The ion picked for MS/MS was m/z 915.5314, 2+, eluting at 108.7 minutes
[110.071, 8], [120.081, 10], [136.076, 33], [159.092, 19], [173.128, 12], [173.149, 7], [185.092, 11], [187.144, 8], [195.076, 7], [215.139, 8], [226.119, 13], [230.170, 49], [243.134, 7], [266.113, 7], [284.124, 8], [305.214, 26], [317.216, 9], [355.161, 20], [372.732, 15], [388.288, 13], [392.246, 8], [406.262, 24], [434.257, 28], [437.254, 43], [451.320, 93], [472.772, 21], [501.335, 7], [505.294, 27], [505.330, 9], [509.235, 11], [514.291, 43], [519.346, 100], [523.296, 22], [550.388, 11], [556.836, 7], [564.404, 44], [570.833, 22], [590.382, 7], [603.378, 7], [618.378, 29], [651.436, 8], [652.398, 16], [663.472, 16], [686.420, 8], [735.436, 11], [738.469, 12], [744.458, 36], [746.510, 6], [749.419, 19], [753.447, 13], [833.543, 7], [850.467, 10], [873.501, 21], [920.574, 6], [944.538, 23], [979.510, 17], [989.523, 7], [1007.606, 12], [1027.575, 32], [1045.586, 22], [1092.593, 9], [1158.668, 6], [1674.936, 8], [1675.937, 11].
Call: [TMTpro]-EALMTELSTVK[TMTpro]
Probability: 0.99
Calculated monoisotopic mass: 1829.0465 Da; Explained intensity: 28%; Backbone bonds with an ion: 10 of 10; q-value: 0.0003; Protein's organism: Homo sapiens; Measured neutral mass: 1829.048 Da; Order taken from the database: none
Interpreted peaks: y1 = 451.320 | b3 = 618.378 | b1 = 434.257 | b2 = 505.294 | whole tag = 305.214 | a1 = 406.262 | b4 = 749.419 | b6 = 979.510 | y4 = 738.469 | y2 = 550.388 | b5 = 850.467 | b7 = 1092.593 | y3 = 651.436 | a3 = 590.382 | y5-H2O = 833.543
Further peaks fit a co-eluting peptide: [TMTpro]-TLPQEATIETTAISSSM[Oxidation]VIK[TMTpro]/3 at m/z 915.51, with b2 = 519.346 | y2 = 564.404 | y3 = 663.472 | b4 = 744.458 | b5 = 873.501 | b6 = 944.538 | b7 = 1045.586 | b8 = 1158.668

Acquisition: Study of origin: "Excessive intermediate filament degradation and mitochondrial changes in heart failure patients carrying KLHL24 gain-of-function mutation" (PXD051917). Source species: Homo sapiens. Digest: trypsin. Acquired on Orbitrap Exploris 480 with HCD.